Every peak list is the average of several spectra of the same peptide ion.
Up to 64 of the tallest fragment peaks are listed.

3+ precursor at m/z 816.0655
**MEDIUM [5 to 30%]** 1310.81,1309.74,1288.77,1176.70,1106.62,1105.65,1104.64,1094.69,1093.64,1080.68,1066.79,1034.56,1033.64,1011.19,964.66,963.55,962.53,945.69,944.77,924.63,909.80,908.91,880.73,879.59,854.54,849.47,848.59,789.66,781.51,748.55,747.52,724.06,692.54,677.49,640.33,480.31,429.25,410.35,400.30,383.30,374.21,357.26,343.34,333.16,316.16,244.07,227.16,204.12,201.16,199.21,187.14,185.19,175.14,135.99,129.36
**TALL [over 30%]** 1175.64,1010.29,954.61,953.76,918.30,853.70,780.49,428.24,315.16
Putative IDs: {"ADQLIAEGAMHGGDRPFSLFEGK": "99%"}
Elemental formula: C107H164N30O34S | Theoretical neutral mass: 2445.1747 Da | Intensity explained: 44% | Order not shown by the fragments: A1-D2, G8-A9, G12-D14, P16-L19, G22-K23
Peak identities: 187.14: b2; 204.12: y2; 315.16: b3; 333.16: y3; 428.24: b4; 429.25: b4 13C; 480.31: y4; 724.06: y13^2; 780.49: b8-H2O or y14-H2O^2; 789.66: y14^2; 853.70: y16^2; 918.30: y17^2; 924.63: y8; 953.76: y18^2; 1010.29: y19^2; 1066.79: y20^2; 1080.68: y9; 1309.74: y12; 1310.81: y12 13C

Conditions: The sample originates from Zea mays. Fragmentation used: HCD. Expect fragment mass errors of up to 0.5 m/z.